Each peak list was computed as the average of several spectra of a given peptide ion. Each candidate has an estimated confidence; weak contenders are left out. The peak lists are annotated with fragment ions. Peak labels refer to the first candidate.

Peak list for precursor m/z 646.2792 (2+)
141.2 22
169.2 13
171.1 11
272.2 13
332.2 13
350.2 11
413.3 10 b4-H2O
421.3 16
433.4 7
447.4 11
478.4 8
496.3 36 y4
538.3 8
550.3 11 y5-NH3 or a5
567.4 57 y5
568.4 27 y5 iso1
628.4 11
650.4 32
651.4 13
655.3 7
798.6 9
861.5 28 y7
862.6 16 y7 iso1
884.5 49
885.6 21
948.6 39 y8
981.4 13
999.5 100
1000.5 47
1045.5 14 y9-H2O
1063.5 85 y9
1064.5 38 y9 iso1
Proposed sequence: DIDSFM(ox)ASDFK 99%
PTMs: oxidation on M6
Molecular formula: C56H82N12O21S
Bond coverage: 5 of 10
Order not fixed by the main ion series: D1-I2, F5-M6, S8-K11

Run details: The sample was obtained from Zea mays. These are HCD spectra. Fragment masses are of low resolution, good to about 0.5 m/z.